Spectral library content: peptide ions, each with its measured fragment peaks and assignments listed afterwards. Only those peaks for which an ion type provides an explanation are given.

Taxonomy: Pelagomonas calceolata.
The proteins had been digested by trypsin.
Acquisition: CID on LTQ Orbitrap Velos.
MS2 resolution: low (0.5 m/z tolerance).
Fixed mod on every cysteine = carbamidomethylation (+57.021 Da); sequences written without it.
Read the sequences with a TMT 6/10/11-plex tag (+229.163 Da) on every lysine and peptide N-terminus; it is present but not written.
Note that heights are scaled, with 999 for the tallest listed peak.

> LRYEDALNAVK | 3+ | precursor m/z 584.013
1. 376.29 (384) [y1]
2. 396.42 (138) [b4(2+)]
3. 453.81 (999) [b5(2+)]
4. 475.34 (340) [y2]
5. 489.59 (289) [b6(2+)]
6. 546.24 (582) [b7(2+) or y3]
7. 603.23 (600) [b8(2+)]
8. 638.64 (450) [b9(2+)]
9. 660.46 (260) [y4]
10. 661.46 (87) [y4+i]
11. 688.13 (151) [b10(2+)]
12. 773.53 (42) [y5]
13. 774.52 (49) [b4-NH3]
14. 844.60 (196) [y6]
15. 845.58 (65) [y6+i]
16. 906.58 (57) [b5]
17. 960.56 (62) [b6-NH3]
18. 977.57 (44) [b6]
Posterior probability: 99%

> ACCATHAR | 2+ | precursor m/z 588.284
1. 465.96 (999) [b6(2+)]
2. 501.23 (342) [b7(2+)]
3. 555.46 (306) [y5]
4. 621.20 (315) [b3]
5. 793.42 (866) [b5]
6. 930.52 (446) [b6]
7. 1001.54 (374) [b7]
Posterior probability: 90%

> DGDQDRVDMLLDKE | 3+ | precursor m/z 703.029
1. 345.15 (103) [b1]
2. 458.86 (179) [b6(2+)]
3. 505.27 (610) [y2]
4. 506.23 (126) [y2+i]
5. 517.22 (577) [b3]
6. 518.22 (140) [b3+i]
7. 565.78 (895) [b8(2+)]
8. 620.30 (136) [y3]
9. 631.29 (121) [b9(2+)]
10. 645.27 (123) [b4]
11. 654.17 (122) [b13(3+)]
12. 674.76 (538) [y9(2+)]
13. 733.44 (154) [y4]
14. 760.31 (188) [b5]
15. 795.99 (352) [y11(2+)]
16. 802.30 (999) [b12(2+)]
17. 881.88 (110) [y13(2+)]
18. 977.48 (438) [y6]
19. 978.57 (155) [y6+i]
Posterior probability: 99%

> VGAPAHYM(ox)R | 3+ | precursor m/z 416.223
1. 175.09 (95) [y1]
2. 277.95 (85) [b4(2+)]
3. 311.65 (328) [y4(2+)]
4. 381.76 (521) [b6(2+)]
5. 386.25 (188) [b2]
6. 455.20 (77) [b7-NH3(2+)]
7. 457.31 (999) [b3]
8. 458.28 (198) [b3+i]
9. 485.21 (527) [y3]
10. 486.24 (142) [y3+i]
11. 536.96 (86) [b8(2+)]
12. 622.27 (185) [y4]
13. 625.40 (928) [b5]
14. 626.36 (278) [b5+i]
Posterior probability: 98%